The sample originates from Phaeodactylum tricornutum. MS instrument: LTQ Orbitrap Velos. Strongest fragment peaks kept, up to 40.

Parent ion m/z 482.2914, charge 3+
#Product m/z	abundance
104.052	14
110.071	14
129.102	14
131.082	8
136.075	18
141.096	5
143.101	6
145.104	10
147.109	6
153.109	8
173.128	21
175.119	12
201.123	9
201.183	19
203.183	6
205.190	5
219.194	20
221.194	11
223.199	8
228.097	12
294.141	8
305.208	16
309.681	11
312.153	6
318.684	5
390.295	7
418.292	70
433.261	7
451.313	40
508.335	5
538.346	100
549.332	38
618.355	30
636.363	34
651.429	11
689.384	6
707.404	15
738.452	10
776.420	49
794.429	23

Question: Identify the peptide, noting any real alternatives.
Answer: [iTRAQ8plex]-LMSASLSK[iTRAQ8plex]
Estimated probability: 0.99

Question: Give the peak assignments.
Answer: 104.052 = Imm-M, 173.128 = internal SL-CO, 201.123 = internal SL, 305.208 = tag ion, 390.295 = a1, 418.292 = b1, 451.313 = y1, 538.346 = y2, 549.332 = b2, 618.355 = b3-H2O, 636.363 = b3, 651.429 = y3, 689.384 = b4-H2O, 707.404 = b4, 738.452 = y4, 776.420 = b5-H2O, 794.429 = b5

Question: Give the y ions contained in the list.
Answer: y1, y2, y3 and y4.

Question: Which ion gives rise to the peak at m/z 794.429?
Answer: At m/z 794.429 the ion is b5, which denotes the first 5 residues (LMSAS), charge 1+.